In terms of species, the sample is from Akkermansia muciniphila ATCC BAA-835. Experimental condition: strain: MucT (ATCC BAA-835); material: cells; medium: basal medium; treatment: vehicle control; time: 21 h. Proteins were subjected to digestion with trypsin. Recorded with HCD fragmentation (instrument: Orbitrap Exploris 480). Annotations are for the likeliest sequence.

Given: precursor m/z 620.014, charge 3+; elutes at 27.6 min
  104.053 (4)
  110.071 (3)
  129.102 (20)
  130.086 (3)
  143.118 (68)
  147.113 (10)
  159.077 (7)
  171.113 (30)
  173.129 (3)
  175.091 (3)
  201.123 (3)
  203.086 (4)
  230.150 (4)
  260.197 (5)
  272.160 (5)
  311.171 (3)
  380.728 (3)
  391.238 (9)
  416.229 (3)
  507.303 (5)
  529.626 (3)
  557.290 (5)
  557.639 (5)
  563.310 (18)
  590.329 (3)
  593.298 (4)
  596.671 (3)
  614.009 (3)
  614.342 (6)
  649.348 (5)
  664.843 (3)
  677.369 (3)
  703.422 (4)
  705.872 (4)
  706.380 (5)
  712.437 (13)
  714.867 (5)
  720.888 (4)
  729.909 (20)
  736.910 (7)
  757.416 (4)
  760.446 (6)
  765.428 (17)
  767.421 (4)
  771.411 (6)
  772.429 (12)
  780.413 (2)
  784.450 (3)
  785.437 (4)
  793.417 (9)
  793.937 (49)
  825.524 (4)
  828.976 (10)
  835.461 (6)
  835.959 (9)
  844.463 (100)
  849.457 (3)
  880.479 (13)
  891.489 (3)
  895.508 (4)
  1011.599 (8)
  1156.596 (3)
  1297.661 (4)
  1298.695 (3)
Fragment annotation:
147.11 → y1
260.20 → y2
391.24 → y3
593.30 → y5
706.38 → y6
793.42 → y7
729.91 → y13^2
765.43 → y14^2
793.94 → y15^2
529.63 → y15^3
844.46 → y16^2
563.31 → y16^3
171.11 → b2
272.16 → b3
129.10 → y1-H2O
130.09 → y1-NH3
835.46 → y16-H2O^2
311.17 → b4-H2O
143.12 → a2
614.01 → precursor-H2O^3
614.34 → precursor-NH3^3
159.08 → int TG
173.13 → int VT-CO
201.12 → int VT
104.05 → imm(M)
835.96 → y16-H2O^2 isotope
Proposed sequence: AVTGAGNRPLKSLSDMLK
Assignment confidence: high, 99%
Modifications: none | Elemental formula: C79H140N24O25S | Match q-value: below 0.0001 | Precursor neutral mass: 1857.020 Da